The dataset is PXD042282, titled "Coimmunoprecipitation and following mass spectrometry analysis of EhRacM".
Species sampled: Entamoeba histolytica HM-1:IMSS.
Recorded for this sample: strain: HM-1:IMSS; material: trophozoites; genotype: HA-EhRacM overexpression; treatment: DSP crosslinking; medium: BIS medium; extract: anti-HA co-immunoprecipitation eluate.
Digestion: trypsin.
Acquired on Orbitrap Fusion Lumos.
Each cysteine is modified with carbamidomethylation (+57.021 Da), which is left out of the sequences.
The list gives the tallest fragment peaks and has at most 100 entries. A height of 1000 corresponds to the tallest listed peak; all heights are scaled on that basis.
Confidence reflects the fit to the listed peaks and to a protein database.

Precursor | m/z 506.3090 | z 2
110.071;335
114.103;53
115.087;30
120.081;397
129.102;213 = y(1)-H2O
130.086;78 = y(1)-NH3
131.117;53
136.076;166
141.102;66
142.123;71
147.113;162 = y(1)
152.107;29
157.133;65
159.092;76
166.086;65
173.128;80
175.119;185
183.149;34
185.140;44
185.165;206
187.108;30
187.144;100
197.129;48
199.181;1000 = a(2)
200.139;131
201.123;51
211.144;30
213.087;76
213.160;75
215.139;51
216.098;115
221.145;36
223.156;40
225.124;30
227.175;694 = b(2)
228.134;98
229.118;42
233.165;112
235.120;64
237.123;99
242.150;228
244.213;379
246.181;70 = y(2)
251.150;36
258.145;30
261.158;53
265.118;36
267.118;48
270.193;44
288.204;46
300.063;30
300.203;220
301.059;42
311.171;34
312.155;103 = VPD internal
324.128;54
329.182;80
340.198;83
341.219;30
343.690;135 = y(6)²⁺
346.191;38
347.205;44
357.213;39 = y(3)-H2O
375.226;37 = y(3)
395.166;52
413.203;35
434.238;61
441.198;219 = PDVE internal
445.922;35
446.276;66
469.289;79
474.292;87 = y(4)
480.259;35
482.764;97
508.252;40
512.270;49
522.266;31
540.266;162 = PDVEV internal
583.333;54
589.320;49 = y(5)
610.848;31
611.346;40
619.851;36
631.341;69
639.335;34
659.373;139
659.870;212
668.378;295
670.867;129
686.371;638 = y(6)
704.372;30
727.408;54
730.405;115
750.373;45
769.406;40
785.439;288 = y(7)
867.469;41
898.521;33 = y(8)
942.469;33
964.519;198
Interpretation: LIVPDVEVK, 99%
Modified residues: none | Molecular formula: C47H82N10O14 | Error: +2.2 ppm | Share of listed intensity explained: 37% | Backbone bonds with an ion: 8 of 8 | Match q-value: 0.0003 | Protein match: Uncharacterized protein (EHI_120860, C4M7Q2) | Location: 769-777